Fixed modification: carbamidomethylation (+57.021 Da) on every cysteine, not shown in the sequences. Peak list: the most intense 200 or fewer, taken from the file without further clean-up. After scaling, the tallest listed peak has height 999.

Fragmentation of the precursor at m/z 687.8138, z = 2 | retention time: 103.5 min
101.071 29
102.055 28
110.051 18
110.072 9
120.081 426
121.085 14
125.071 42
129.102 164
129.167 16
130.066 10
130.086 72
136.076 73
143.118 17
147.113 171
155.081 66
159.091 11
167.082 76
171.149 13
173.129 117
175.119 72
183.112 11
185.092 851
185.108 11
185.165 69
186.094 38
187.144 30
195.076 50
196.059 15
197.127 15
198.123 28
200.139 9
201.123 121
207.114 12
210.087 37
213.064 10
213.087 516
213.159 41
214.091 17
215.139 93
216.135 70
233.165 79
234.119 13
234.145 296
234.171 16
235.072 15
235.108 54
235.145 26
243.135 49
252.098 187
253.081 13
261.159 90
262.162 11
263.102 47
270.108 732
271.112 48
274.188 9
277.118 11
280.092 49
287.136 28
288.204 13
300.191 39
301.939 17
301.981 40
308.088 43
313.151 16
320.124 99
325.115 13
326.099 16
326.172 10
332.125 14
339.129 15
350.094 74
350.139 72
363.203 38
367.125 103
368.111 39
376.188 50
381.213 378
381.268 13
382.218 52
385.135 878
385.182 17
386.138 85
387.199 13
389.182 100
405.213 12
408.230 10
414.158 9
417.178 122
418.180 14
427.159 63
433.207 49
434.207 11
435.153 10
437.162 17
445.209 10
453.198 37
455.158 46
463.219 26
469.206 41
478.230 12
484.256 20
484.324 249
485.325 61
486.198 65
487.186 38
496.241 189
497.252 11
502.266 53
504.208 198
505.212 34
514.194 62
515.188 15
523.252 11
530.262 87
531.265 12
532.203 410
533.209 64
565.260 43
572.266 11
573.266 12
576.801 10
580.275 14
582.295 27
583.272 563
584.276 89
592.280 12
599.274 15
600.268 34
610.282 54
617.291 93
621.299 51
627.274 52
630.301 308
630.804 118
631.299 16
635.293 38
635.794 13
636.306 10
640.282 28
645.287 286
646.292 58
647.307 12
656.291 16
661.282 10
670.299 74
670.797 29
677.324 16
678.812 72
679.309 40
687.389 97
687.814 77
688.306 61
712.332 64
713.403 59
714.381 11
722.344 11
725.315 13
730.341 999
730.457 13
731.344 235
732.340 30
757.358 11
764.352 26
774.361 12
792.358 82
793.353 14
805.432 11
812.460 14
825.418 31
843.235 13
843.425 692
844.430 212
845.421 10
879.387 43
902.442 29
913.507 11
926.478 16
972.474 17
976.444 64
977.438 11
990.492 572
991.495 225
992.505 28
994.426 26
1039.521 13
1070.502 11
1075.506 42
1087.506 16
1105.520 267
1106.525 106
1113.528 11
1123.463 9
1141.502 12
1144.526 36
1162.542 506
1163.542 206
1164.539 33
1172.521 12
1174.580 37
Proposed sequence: DPGDFLFSDFSK, probability 0.99
Modified residues: none; Explained intensity: 78%; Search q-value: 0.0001; Neutral mass: 1373.613 Da; Order taken from the database: none
Peak annotations: 147.113 (y1), 234.145 (y2), 381.213 (y3), 496.241 (y4), 583.272 (y5), 730.341 (y6), 843.425 (y7), 990.492 (y8), 1105.520 (y9), 1162.542 (y10), 630.301 (y11²⁺), 213.087 (b2), 270.108 (b3), 385.135 (b4), 532.203 (b5), 645.287 (b6), 792.358 (b7), 879.387 (b8), 129.102 (y1-H2O), 130.086 (y1-NH3), 216.135 (y2-H2O), 363.203 (y3-H2O), 478.230 (y4-H2O), 565.260 (y5-H2O), 712.332 (y6-H2O), 825.418 (y7-H2O), 972.474 (y8-H2O), 1087.506 (y9-H2O), 1144.526 (y10-H2O), 573.266 (y10-NH3²⁺), 621.299 (y11-H2O²⁺), 195.076 (b2-H2O), 252.098 (b3-H2O), 367.125 (b4-H2O), 514.194 (b5-H2O), 627.274 (b6-H2O), 1123.463 (b10-H2O), 185.092 (a2), 504.208 (a5), 617.291 (a6), 678.812 (parent-H2O²⁺), 687.814 (parent²⁺), 155.081 (int. PG), 207.114 (int. FS-CO), 233.165 (int. FL-CO), 235.108 (int. FS), 261.159 (int. FL), 263.102 (int. DF), 320.124 (int. GDF), 376.188 (int. DFL), 408.230 (int. FLF), 417.178 (int. PGDF), 433.207 (int. GDFL), 463.219 (int. LFSD), 523.252 (int. DFLF), 530.262 (int. PGDFL), 120.081 (imm. F), 121.085 (imm. F 13C), 186.094 (a2 13C), 214.091 (b2 13C), 234.171 (int. FL-CO 13C), 262.162 (int. FL 13C), 271.112 (b3 13C), 382.218 (y3 13C), 386.138 (b4 13C), 418.180 (int. PGDF 13C), 434.207 (int. GDFL 13C), 505.212 (a5 13C), 531.265 (int. PGDFL 13C), 533.209 (b5 13C), 584.276 (y5 13C), 630.804 (y11²⁺ 13C), 646.292 (b6 13C), 679.309 (parent-H2O²⁺ 13C), 731.344 (y6 13C), 844.430 (y7 13C), 991.495 (y8 13C), 992.505 (y8 13C2), 1106.525 (y9 13C), 1163.542 (y10 13C), 1164.539 (y10 13C2)

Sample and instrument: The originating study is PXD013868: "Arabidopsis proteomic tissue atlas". The material is from Arabidopsis thaliana. Proteins were digested with trypsin. Mass spectrometer Q Exactive HF, fragmentation HCD.